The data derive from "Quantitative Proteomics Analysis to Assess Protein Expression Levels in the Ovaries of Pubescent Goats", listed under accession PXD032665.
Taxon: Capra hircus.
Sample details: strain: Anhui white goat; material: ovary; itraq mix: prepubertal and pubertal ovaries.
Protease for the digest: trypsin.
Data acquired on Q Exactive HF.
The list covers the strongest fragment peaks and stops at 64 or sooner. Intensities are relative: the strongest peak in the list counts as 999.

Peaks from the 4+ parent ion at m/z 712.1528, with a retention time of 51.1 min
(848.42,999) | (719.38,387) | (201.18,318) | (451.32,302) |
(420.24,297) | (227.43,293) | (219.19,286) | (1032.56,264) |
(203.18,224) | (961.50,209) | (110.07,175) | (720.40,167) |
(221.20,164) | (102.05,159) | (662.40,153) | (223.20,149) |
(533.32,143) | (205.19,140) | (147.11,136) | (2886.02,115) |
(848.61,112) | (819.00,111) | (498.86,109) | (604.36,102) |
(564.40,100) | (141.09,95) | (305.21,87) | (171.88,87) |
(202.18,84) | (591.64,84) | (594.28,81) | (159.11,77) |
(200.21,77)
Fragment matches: {"451.32": "y1", "564.40": "y2", "498.86": "y3++", "420.24": "b1", "533.32": "b2", "604.36": "b3", "719.38": "b4", "848.42": "b5", "961.50": "b6", "1032.56": "b7", "102.05": "E immonium", "305.21": "whole tag"}
Putative IDs:
1. [+304.2054]-DLADEIALVDVM[+15.9949]EDK[+304.2054]LK[+304.2054] (0.99)
Mods: an iTRAQ 8-plex tag on the N-terminus, oxidation on M12, an iTRAQ 8-plex tag on K15 and an iTRAQ 8-plex tag on K17
Molecular formula: C104[13C]21H213N28[15N]3O40S
Precursor error: -3.6 ppm
Explained intensity: 50%
Backbone bonds with an ion: 10 of 16
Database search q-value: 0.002
Measured neutral mass: 2844.582 Da